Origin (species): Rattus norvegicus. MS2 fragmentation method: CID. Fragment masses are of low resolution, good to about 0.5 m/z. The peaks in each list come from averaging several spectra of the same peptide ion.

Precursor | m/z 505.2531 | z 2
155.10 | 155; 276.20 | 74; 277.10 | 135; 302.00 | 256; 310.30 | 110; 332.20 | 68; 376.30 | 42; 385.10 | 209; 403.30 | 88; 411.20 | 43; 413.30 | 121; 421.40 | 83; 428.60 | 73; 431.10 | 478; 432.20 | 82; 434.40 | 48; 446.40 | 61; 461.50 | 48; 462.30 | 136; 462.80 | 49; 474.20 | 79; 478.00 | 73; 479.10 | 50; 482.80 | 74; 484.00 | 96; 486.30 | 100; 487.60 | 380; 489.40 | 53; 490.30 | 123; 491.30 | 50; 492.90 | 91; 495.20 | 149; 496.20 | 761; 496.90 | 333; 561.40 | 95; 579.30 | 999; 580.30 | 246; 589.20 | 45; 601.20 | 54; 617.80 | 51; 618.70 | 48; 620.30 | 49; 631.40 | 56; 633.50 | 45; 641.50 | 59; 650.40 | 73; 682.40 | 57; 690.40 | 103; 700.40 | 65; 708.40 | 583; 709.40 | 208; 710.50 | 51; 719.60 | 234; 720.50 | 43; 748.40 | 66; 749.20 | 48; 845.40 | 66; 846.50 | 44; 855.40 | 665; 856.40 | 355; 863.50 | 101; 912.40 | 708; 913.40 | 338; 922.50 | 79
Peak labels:
  310.30 y2
  411.20 y3
  579.30 y5
  708.40 y6
  855.40 y7
  912.40 y8
  155.10 b2
  302.00 b3
  431.10 b4
  700.40 b7
  863.50 b8
  490.30 y4-18
  690.40 y6-18
  413.30 b4-18
  682.40 b7-18
  845.40 b8-18
  474.20 a5
  496.20 precursor-18(2+)
  432.20 b4 isotope
  580.30 y5 isotope
  709.40 y6 isotope
  846.50 b8-18 isotope
  856.40 y7 isotope
  913.40 y8 isotope
Hits: {"PGFEAPTYK": "near certain"}
Modifications: none | Formula: C48H68N10O14 | Theoretical neutral mass: 1008.4916 Da | Bonds covered: 7 of 8 | Protein match: 4-hydroxyphenylpyruvate dioxygenase (Hpd, P32755) | Location: 158-166 | Protein's organism: Rattus norvegicus | Order taken from the database: A5-P6